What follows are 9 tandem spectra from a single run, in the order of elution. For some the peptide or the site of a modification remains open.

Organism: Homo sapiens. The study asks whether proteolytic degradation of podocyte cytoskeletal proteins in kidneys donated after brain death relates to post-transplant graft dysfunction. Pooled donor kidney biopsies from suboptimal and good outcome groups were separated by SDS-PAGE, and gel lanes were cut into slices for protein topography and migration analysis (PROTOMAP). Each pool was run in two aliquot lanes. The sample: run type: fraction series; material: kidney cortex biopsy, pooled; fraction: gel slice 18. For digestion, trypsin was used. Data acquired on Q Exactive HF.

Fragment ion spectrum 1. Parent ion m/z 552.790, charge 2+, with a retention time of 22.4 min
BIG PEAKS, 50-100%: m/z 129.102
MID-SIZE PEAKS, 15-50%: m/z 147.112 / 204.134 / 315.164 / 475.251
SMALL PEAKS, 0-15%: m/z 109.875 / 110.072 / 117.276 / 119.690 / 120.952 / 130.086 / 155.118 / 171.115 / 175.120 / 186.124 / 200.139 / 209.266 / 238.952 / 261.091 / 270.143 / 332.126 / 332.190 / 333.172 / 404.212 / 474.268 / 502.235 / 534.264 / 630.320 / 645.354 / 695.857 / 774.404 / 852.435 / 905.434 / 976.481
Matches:
- KAMEAVAAQ(+0.98)GK (95%)
Modified residues: deamidation on Q9; Calculated monoisotopic mass: 1103.5645 Da; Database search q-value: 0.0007
Interpreted peaks:
| m/z | ion |
|---|---|
| 147.11 | y1 +K |
| 204.13 | y2 +G |
| 333.17 | y3 +Q(+0.98) |
| 404.21 | y4 +A |
| 475.25 | y5 +A |
| 645.35 | y7 +AV |
| 774.40 | y8 +E |
| 905.43 | y9 +M |
| 976.48 | y10 +A |
| 200.14 | b2 +KA |
| 630.32 | b6 |
| 129.10 | y1-H2O |
| 130.09 | y1-NH3 |
| 186.12 | y2-H2O |
| 315.16 | y3-H2O |
| 332.13 | int(AME) |

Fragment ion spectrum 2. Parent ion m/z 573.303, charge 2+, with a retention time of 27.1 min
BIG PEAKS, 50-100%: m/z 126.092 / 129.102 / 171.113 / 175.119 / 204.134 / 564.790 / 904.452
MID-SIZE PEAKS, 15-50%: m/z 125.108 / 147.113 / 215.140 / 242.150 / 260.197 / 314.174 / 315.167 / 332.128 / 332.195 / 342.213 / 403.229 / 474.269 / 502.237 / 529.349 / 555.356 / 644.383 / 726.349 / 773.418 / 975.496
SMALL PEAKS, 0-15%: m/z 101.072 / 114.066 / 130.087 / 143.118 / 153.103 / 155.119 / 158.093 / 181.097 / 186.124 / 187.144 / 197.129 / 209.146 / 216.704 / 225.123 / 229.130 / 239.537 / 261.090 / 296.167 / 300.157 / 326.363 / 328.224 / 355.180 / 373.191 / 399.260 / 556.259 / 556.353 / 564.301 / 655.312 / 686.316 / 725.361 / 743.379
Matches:
- (+42.01)-KAMEAVAAQGK (90%)
Modified residues: acetylation on the N-terminus; Calculated monoisotopic mass: 1144.5910 Da; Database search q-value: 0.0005
Interpreted peaks:
| m/z | ion |
|---|---|
| 147.11 | y1 +K |
| 204.13 | y2 +G |
| 332.20 | y3 +Q |
| 403.23 | y4 +A |
| 474.27 | y5 +A |
| 644.38 | y7 +AV |
| 773.42 | y8 +E |
| 904.45 | y9 +M |
| 975.50 | y10 +A |
| 171.11 | b1 +(+42.01)-K |
| 242.15 | b2 +A |
| 373.19 | b3 +M |
| 502.24 | b4 +E |
| 743.38 | b7 +AVA |
| 129.10 | y1-H2O |
| 130.09 | y1-NH3 |
| 186.12 | y2-H2O |
| 315.17 | y3-NH3 |
| 314.17 | y7-NH3²⁺ |
| 225.12 | b2-NH3 |
| 355.18 | b3-H2O |
| 655.31 | b6-NH3 |
| 725.36 | b7-H2O |
| 726.35 | b7-NH3 |
| 143.12 | a1 |
| 564.30 | p-H2O²⁺ |
| 564.79 | p-NH3²⁺ |
| 261.09 | int(ME) |
| 300.16 | int(EAV) |
| 332.13 | int(AME) |
| 101.07 | imm(Q) |

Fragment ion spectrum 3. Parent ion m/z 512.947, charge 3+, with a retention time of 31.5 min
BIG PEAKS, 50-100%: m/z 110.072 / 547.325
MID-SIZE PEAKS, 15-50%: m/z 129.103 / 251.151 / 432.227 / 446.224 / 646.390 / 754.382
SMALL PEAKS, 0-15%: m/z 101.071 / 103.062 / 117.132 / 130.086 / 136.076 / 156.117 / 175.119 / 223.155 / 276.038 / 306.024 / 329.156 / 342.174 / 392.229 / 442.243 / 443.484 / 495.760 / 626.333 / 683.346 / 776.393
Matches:
- (+42.01)-RLAQDGAHVVVSSR (35%)
Interpreted peaks:
| m/z | ion |
|---|---|
| 175.12 | y1 +R |
| 547.33 | y5 |
| 646.39 | y6 +V |
| 392.23 | y7²⁺ +H |
| 626.33 | b5 |
| 683.35 | b6 +G |
| 342.17 | b6²⁺ |
| 754.38 | b7 +A |
| 446.22 | b8²⁺ +H |
| 495.76 | b9²⁺ +V |
| 101.07 | imm(Q) |
| 110.07 | imm(H) |

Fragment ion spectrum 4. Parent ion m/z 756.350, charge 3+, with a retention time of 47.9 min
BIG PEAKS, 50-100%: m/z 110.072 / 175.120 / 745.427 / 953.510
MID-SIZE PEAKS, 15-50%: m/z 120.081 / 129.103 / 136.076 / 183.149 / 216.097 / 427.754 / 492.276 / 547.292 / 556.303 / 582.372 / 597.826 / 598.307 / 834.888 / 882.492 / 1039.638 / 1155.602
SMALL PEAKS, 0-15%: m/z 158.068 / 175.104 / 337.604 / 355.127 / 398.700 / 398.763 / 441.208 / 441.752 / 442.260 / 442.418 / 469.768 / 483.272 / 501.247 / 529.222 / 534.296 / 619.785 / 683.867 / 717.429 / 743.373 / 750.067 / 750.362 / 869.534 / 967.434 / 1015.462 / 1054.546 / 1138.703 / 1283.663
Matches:
- GYGHSRPPDRDFPADFFER at M+1 (70%)
Interpreted peaks:
| m/z | ion |
|---|---|
| 175.12 | y1 +R |
| 598.31 | y4 +FFE |
| 441.21 | y7²⁺ +PAD |
| 967.43 | b9 |
| 619.79 | b11²⁺ +RD |
| 834.89 | b15²⁺ |
| 110.07 | imm(H) |
| 120.08 | imm(F) |
| 136.08 | imm(Y) |

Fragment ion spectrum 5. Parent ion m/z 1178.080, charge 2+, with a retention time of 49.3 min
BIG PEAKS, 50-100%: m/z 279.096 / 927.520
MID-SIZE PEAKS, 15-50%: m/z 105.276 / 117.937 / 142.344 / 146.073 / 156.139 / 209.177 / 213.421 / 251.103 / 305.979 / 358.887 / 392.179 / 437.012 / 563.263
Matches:
- DYIQSTMETEKTPQGLSNLAK at M+1 (55%)
Interpreted peaks:
| m/z | ion |
|---|---|
| 927.52 | y9 |
| 279.10 | b2 +DY |
| 392.18 | b3 +I |
| 251.10 | a2 |

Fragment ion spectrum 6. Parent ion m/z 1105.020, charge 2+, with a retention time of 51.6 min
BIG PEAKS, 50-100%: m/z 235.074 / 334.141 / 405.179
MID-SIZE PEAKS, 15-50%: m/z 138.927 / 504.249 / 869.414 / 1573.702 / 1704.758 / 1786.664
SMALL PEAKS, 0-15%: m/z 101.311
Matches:
- SM(+15.99)VAVMDSDTTGKLGFEEFK at M+1 (60%)
Interpreted peaks:
| m/z | ion |
|---|---|
| 1704.76 | y15 |
| 235.07 | b2 +SM(+15.99) |
| 334.14 | b3 +V |
| 405.18 | b4 +A |
| 504.25 | b5 +V |

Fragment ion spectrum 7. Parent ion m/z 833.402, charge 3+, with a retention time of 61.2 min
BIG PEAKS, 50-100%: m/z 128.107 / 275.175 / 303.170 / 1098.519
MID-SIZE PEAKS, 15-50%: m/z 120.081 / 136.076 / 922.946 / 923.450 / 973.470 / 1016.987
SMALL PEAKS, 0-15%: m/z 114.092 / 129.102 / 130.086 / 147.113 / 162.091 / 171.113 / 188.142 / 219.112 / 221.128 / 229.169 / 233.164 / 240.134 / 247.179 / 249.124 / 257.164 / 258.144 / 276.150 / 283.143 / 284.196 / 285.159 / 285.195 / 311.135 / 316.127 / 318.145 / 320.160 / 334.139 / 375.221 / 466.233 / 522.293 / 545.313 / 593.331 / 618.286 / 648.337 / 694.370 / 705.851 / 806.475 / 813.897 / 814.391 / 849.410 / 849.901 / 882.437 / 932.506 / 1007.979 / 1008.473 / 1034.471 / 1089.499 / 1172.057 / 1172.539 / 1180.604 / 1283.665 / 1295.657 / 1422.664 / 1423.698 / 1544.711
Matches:
- (+42.01)-LFYSTFATDDRKEGMTAFVEK (85%)
Modified residues: acetylation on the N-terminus; Calculated monoisotopic mass: 2497.1835 Da; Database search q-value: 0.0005; From protein: Enoyl-CoA hydratase, mitochondrial (ECHS1, P30084); Species: Homo sapiens
Interpreted peaks:
| m/z | ion |
|---|---|
| 147.11 | y1 +K |
| 276.15 | y2 +E |
| 375.22 | y3 +V |
| 522.29 | y4 +F |
| 593.33 | y5 +A |
| 694.37 | y6 +T |
| 882.44 | y8 +GM |
| 1295.66 | y11 +RKE |
| 648.34 | y11²⁺ |
| 705.85 | y12²⁺ +D |
| 813.90 | y14²⁺ +TD |
| 849.41 | y15²⁺ +A |
| 922.95 | y16²⁺ +F |
| 1016.99 | y18²⁺ +ST |
| 1098.52 | y19²⁺ +Y |
| 1172.06 | y20²⁺ +F |
| 303.17 | b2 +(+42.01)-LF |
| 466.23 | b3 +Y |
| 973.47 | b8 |
| 129.10 | y1-H2O |
| 130.09 | y1-NH3 |
| 258.14 | y2-H2O |
| 1007.98 | y18-H2O²⁺ |
| 1008.47 | y18-NH3²⁺ |
| 1089.50 | y19-H2O²⁺ |
| 285.16 | b2-H2O |
| 128.11 | a1 |
| 275.18 | a2 |
| 219.11 | int(FA) |
| 221.13 | int(TF-CO) |
| 249.12 | int(TF) |
| 320.16 | int(TFA) |
| 120.08 | imm(F) |
| 136.08 | imm(Y) |
| 923.45 | y16²⁺ iso1 |

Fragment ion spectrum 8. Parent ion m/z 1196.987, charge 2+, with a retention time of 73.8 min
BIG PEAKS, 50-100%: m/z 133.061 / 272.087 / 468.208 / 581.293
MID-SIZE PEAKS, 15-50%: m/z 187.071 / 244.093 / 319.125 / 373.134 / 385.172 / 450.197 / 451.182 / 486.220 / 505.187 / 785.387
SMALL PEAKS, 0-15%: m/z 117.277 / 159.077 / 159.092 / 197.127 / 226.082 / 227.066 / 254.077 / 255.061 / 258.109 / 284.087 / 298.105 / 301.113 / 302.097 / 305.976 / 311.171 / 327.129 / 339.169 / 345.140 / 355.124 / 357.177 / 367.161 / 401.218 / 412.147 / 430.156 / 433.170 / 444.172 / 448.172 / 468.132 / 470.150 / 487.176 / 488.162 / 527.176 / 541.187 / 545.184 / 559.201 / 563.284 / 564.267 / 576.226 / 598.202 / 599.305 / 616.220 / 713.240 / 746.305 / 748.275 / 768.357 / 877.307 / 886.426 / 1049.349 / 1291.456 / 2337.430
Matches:
- (+42.01)-DNLTLWTSENQGDEGDAGEGEN (90%)
Modified residues: acetylation on the N-terminus; Calculated monoisotopic mass: 2391.9575 Da; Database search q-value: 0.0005; From protein: 14-3-3 protein beta/alpha (YWHAB, P31946); Species: Homo sapiens
Interpreted peaks:
| m/z | ion |
|---|---|
| 133.06 | y1 +N |
| 319.13 | y3 +GE |
| 448.17 | y4 +E |
| 505.19 | y5 +G |
| 576.23 | y6 +A |
| 748.28 | y8 +GD |
| 877.31 | y9 +E |
| 1291.46 | y13 |
| 272.09 | b2 +(+42.01)-DN |
| 385.17 | b3 +L |
| 486.22 | b4 +T |
| 599.31 | b5 +L |
| 785.39 | b6 +W |
| 886.43 | b7 +T |
| 301.11 | y3-H2O |
| 302.10 | y3-NH3 |
| 430.16 | y4-H2O |
| 487.18 | y5-H2O |
| 488.16 | y5-NH3 |
| 559.20 | y6-NH3 |
| 254.08 | b2-H2O |
| 255.06 | b2-NH3 |
| 367.16 | b3-H2O |
| 468.21 | b4-H2O |
| 581.29 | b5-H2O |
| 768.36 | b6-NH3 |
| 244.09 | a2 |
| 357.18 | a3 |
| 159.08 | int(EG-CO) |
| 187.07 | int(EG) |
| 258.11 | int(AGE) |
| 373.13 | int(EGDA) |
| 401.22 | int(TLW) |
| 159.09 | imm(W) |

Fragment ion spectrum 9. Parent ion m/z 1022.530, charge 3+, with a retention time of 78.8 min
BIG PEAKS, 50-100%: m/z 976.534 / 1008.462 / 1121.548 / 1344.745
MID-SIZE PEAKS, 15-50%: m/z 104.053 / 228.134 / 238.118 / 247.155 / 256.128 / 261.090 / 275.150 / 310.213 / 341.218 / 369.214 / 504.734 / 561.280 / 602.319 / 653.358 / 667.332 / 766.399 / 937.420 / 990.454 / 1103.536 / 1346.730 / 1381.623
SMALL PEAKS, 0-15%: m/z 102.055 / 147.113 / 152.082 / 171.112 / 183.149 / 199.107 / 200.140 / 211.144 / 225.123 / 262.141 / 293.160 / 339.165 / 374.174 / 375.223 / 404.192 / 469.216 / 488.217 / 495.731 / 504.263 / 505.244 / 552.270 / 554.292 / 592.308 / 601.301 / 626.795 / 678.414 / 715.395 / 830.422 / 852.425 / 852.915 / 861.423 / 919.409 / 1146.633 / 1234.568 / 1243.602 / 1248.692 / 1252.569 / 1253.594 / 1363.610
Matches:
- (+42.01)-HLEGLSEEAIMELNLPTGIPIVYELDK (80%)
Interpreted peaks:
| m/z | ion |
|---|---|
| 147.11 | y1 +K |
| 262.14 | y2 +D |
| 375.22 | y3 +L |
| 504.26 | y4 +E |
| 667.33 | y5 +Y |
| 766.40 | y6 +V |
| 976.53 | y8 +PI |
| 1146.63 | y10 +GI |
| 1344.75 | y12 +PT |
| 293.16 | b2 +(+42.01)-HL |
| 592.31 | b5 +EGL |
| 937.42 | b8 +SEE |
| 469.22 | b8²⁺ |
| 1008.46 | b9 +A |
| 504.73 | b9²⁺ |
| 1121.55 | b10 +I |
| 561.28 | b10²⁺ |
| 1252.57 | b11 +M |
| 626.80 | b11²⁺ |
| 1381.62 | b12 +E |
| 861.42 | b15²⁺ +LNL |
| 275.15 | b2-H2O |
| 404.19 | b3-H2O |
| 919.41 | b8-H2O |
| 990.45 | b9-H2O |
| 495.73 | b9-H2O²⁺ |
| 1103.54 | b10-H2O |
| 552.27 | b10-H2O²⁺ |
| 1234.57 | b11-H2O |
| 1363.61 | b12-H2O |
| 852.43 | b15-H2O²⁺ |
| 852.92 | b15-NH3²⁺ |
| 152.08 | a1 |
| 171.11 | int(GL) |
| 183.15 | int(LP-CO) |
| 199.11 | int(PT) |
| 200.14 | int(LN-CO) |
| 211.14 | int(LP) |
| 228.13 | int(LN) |
| 238.12 | int(PTG-H2O) |
| 256.13 | int(PTG) |
| 261.09 | int(ME) |
| 310.21 | int(PIV) |
| 341.22 | int(LNL) |
| 369.21 | int(LPTG) |
| 374.17 | int(IME) |
| 488.22 | int(MELN) |
| 602.32 | int(PIVYE) |
| 102.06 | imm(E) |
| 104.05 | imm(M) |